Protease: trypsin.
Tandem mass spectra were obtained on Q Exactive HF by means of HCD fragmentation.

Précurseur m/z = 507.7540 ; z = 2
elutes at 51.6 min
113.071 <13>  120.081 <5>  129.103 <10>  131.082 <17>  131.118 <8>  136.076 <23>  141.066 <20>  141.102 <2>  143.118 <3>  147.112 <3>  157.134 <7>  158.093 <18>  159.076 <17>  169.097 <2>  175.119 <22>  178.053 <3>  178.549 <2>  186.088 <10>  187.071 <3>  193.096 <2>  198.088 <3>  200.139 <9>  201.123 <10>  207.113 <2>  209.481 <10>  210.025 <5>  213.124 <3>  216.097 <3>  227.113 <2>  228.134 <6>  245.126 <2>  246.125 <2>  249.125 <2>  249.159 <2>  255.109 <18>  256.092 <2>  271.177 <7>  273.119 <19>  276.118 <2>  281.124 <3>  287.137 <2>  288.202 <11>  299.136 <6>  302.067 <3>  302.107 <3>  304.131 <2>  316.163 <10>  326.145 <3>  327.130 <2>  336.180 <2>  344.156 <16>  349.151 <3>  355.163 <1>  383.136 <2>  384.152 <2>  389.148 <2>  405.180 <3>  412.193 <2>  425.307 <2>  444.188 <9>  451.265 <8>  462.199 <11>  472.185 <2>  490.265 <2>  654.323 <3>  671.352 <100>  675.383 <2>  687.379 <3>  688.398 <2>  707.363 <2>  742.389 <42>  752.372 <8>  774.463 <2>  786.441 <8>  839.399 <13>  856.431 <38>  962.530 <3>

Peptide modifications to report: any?
Negative.

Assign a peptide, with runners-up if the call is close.
GTNAYGYLR (near certain)

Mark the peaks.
{"a2": 131.082, "imm Y": 136.076, "b2-18": 141.066, "y1-17": 158.093, "b2": 159.076, "y1": 175.119, "int NA": 186.088, "int TN-18": 198.088, "int TN": 216.097, "a3": 245.126, "b3-18": 255.109, "b3-17": 256.092, "y2-17": 271.177, "b3": 273.119, "int TNA": 287.137, "y2": 288.202, "a4": 316.163, "b4-18": 326.145, "b4-17": 327.130, "y5^2": 336.180, "b4": 344.156, "int NAY": 349.151, "y3": 451.265, "y5-17": 654.323, "y5": 671.352, "y6": 742.389, "y7-17": 839.399, "y7": 856.431}

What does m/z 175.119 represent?
The ion at m/z 175.119 is y1, corresponding to the last residue (R), charge 1+.

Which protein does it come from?
Peptide chain release factor 2 (prfB, A0A3Q8CJW7, Liquorilactobacillus hordei), residues 171 to 179.

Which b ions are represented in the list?
b2, b3 and b4.